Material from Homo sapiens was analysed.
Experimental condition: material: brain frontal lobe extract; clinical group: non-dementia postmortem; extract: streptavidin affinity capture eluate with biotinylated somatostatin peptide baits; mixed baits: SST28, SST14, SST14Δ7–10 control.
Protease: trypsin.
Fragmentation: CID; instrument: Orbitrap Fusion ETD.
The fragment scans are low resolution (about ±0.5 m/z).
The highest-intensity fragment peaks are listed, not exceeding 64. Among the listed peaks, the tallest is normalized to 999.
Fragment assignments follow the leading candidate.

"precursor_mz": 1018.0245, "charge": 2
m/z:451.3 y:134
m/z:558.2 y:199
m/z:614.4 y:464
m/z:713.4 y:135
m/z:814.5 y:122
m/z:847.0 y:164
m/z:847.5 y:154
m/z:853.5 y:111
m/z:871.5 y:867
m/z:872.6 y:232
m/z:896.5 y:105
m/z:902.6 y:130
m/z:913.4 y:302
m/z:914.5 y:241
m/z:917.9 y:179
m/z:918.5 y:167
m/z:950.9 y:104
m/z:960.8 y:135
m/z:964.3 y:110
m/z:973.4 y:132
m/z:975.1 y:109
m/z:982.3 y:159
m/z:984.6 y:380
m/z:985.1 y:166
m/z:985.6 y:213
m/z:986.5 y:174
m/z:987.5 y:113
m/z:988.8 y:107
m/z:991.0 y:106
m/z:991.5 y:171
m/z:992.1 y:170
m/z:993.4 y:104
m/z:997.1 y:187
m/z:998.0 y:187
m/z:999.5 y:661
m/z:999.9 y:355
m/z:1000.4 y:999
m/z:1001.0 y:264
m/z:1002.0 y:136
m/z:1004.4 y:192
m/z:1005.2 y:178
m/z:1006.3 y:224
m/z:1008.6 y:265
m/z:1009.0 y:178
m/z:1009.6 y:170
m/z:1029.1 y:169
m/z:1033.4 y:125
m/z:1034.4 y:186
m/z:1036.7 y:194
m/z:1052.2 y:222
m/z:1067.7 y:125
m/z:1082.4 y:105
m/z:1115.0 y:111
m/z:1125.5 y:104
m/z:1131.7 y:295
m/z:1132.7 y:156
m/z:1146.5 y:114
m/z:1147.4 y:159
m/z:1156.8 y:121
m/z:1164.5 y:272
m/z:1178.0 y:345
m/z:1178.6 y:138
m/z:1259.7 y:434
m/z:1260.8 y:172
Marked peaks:
451.3,y1 +K[+304.2054]
614.4,y2 +Y
713.4,y3 +V
814.5,y4 +T
871.5,y5 +G
984.6,y6 +L
1131.7,y7 +F
1259.7,y8 +Q
1164.5,b11
853.5,y5-H2O
558.2,b6-H2O
1033.4,b10-H2O
1034.4,b10-NH3
1146.5,b11-H2O
1009.0,p-H2O++
872.6,y5 M+1
1132.7,y7 M+1
1260.8,y8 M+1
Assignment: EAGGNM[+15.9949]SIQFLGTVYK[+304.2054]
Estimated confidence: firm, 99%
Modifications: oxidation on M6 and an iTRAQ 8-plex tag on K16; Monoisotopic mass: 2034.0399 Da; Precursor error: -2.7 ppm; Share of listed intensity explained: 33%; Bond coverage: 8 of 15; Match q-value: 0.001; Protein: Propionyl-CoA carboxylase alpha chain, mitochondrial (PCCA, P05165); Location: 620-635; Organism: Homo sapiens; Stretches of unproven order: E1-I8